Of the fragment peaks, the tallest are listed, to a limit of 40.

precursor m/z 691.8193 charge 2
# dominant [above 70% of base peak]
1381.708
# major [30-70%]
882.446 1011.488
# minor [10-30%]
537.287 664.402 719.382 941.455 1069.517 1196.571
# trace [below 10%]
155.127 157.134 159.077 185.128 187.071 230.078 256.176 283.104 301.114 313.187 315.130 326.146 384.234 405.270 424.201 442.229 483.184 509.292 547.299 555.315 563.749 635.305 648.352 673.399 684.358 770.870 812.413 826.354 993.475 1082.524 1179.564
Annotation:
y7+ 882.446
y8+ 1011.488
y6+ 719.382
y11+ 1196.571
y9+ 1082.524
b4+ 301.114
y4+ 547.299
b2+ 187.071
y3+ 384.234
a2+ 159.077
b4-H2O+ 283.104
y2+ 256.176
int DGG 230.078
int GGAE 315.130
y8-H2O+ 993.475
y1+ 155.127
b6-H2O+ 483.184
Top hit: ADGGAEYATYQTK(+8)
Conf.: 99%
Bonds covered: 9 of 12; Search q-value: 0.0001; Measured neutral mass: 1381.624 Da

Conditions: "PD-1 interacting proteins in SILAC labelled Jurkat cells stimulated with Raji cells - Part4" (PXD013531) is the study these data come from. organism=Homo sapiens. Sample conditions: strain: Jurkat T cells with heavy-labelled Raji B cells; material: PD-1-OST affinity-purified complexes from cell lysate; extract: Strep-Tactin affinity purification. The protein sample was treated with trypsin for digestion. The mass spectrometer used for acquisition was Orbitrap Fusion Lumos. Note that fragments of known charge are reported as if singly charged.